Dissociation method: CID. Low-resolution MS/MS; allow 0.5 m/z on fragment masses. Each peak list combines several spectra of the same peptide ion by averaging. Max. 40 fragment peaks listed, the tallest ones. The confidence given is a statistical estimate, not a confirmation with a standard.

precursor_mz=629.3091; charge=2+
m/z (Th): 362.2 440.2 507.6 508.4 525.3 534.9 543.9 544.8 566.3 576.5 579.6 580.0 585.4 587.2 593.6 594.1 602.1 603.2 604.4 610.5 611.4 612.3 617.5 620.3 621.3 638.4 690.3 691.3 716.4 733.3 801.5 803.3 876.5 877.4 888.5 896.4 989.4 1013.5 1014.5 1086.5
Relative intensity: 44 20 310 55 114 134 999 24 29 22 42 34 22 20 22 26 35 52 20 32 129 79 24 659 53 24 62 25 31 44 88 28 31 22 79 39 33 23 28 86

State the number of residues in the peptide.
Residues: 11.

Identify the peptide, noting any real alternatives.
1. GNPTSYIYNTK 0.99

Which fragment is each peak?
ion	m/z
y3	362.2
b5-NH3	440.2
y4	525.3
y9-H2O 2+	534.9
y9 2+	543.9
b6-NH3	603.2
y5	638.4
b7-NH3	716.4
b7	733.3
y6	801.5
y7	888.5
b8	896.4
y8	989.4
y9	1086.5